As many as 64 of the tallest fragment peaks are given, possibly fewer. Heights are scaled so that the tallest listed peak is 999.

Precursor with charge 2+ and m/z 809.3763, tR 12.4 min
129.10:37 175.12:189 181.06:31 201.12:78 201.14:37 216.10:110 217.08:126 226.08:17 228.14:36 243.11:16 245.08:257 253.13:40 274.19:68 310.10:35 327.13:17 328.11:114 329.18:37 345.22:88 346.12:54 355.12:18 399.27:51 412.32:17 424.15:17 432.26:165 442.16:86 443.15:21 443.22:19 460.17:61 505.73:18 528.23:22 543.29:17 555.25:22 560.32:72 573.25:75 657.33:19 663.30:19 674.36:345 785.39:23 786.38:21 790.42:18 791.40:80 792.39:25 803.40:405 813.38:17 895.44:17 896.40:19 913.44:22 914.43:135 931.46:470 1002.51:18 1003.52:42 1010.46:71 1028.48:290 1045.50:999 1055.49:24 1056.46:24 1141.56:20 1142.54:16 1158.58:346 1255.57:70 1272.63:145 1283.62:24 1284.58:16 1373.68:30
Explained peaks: y1 +R 175.12 | y2 +V 274.19 | y3 +A 345.22 | y4 +S 432.26 | y5 +Q 560.32 | y6 +N 674.36 | y7 +E 803.40 | y8 +Q 931.46 | y9 +N 1045.50 | y10 +L 1158.58 | y11 +N 1272.63 | y12 +T 1373.68 | b2 +DE 245.08 | b3 +T 346.12 | b4 +N 460.17 | b5 +L 573.25 | y5-NH3 543.29 | y6-NH3 657.33 | y7-H2O 785.39 | y7-NH3 786.38 | y8-H2O 913.44 | y8-NH3 914.43 | y9-NH3 1028.48 | y10-NH3 1141.56 | b3-H2O 328.11 | b4-H2O 442.16 | b5-H2O 555.25 | a2 217.08 | TN internal 216.10 | NL internal 228.14 | NQ internal 243.11 | TNL internal 329.18
Leading candidate: DETNLNQENQSAVR (prob. 99%)
Modifications: none
Elemental formula: C63H104N22O28
Calculated mass: 1616.7390 Da
Backbone bonds with an ion: 12 of 13
Species: Apis mellifera

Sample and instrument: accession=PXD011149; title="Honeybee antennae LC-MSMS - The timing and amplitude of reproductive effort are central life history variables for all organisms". The biological source of the sample is Apis mellifera. The study asks why honey bees selected for royal jelly production raise far more queens, focusing on sensory differences in nurse bees. Antennal proteomes of nurse bees from unselected Italian bees and royal jelly bees (3 colonies each) were compared by label-free quantification. Nurse bee antennae homogenized in liquid nitrogen, urea/thiourea/CHAPS lysis, trypsin digestion, high pH reversed-phase fractionation into 7 fractions; nano-LC-MS/MS on Q Exactive HF with EASY-nLC 1200; label-free quantification in PEAKS. Protease for the digest: trypsin.